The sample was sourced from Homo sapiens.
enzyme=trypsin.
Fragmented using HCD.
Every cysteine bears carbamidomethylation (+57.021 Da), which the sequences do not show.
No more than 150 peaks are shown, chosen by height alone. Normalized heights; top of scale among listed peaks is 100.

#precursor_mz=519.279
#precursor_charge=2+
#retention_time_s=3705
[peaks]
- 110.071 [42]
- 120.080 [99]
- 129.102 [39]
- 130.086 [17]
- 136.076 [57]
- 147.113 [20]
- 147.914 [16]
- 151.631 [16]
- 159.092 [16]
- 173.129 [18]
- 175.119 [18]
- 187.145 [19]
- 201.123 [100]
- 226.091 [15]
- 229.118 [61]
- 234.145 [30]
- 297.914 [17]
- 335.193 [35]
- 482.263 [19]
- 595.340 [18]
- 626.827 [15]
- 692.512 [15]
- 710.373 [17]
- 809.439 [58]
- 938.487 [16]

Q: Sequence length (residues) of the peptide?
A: Residue count: 9.

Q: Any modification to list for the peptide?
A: No, none.

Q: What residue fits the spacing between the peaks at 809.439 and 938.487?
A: Taking the difference yields 129.048, in agreement with glutamate (E), residue mass 129.043.

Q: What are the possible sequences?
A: VEVDLFTSK
Chance of being right: 99%

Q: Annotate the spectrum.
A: 120.080 immonium F | 129.102 y1-H2O | 130.086 y1-NH3 | 147.113 y1 | 201.123 a2 | 229.118 b2 | 234.145 y2 | 335.193 y3 | 482.263 y4 | 595.340 y5 | 710.373 y6 | 809.439 y7 | 938.487 y8